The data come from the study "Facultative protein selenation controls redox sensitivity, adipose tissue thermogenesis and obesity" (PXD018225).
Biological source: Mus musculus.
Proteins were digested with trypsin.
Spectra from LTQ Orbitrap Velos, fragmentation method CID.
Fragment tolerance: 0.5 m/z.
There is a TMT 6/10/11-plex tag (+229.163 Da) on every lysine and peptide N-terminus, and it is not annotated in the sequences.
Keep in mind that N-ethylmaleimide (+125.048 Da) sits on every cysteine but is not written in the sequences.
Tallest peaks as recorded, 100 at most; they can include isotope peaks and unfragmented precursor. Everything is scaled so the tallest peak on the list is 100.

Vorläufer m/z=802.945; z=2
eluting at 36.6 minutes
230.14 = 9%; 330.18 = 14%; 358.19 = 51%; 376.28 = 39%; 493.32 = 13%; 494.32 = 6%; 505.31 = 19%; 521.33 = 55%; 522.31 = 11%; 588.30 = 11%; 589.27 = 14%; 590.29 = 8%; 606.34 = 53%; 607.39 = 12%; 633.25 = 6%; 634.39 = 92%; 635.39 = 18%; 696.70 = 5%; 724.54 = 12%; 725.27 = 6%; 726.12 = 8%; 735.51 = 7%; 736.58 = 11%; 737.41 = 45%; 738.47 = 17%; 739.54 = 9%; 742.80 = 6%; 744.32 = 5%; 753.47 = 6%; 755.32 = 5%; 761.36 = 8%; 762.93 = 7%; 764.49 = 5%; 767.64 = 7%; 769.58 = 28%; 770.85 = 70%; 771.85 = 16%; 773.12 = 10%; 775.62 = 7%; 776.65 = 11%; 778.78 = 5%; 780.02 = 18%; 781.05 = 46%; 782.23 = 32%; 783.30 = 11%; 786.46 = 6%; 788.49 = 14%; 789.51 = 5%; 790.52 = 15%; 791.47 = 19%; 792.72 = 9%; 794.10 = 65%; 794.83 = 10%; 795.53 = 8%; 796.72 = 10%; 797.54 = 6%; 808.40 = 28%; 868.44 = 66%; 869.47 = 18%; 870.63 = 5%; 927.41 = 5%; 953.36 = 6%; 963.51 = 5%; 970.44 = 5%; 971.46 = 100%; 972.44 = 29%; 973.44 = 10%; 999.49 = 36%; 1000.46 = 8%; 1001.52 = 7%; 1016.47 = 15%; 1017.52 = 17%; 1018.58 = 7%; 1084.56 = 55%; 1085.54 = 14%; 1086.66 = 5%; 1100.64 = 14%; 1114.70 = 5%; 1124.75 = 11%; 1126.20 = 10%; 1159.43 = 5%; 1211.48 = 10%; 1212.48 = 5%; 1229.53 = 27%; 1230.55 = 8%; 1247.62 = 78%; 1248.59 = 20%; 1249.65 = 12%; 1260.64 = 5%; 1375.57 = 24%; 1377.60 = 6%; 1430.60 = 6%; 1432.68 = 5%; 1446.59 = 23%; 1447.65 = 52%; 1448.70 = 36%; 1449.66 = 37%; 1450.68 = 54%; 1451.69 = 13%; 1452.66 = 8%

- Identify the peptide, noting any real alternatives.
  QYLYAMTEK, probability 99%

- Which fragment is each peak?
  971.46 y6, 634.39 b3, 1247.62 y8, 868.44 b5, 794.10 prec-H2O 2+, 1084.56 y7, 521.33 b2, 606.34 y3 or a3, 358.19 b1, 737.41 y4, 376.28 y1, 999.49 b6, 972.44 y6 isotope, 808.40 y5, 1229.53 b8, 1248.59 y8 isotope, 505.31 y2, 635.39 b3 isotope, 869.47 b5 isotope, 738.47 y4 isotope, 1100.64 b7, 589.27 y3-NH3, 330.18 a1, 1085.54 y7 isotope, 493.32 a2, 522.31 b2 isotope, 588.30 y3-H2O, 1211.48 b8-H2O, 1000.46 b6 isotope

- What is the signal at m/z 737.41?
  The identity of the m/z 737.41 peak is y4: the last 4 residues (MTEK), charge 1+.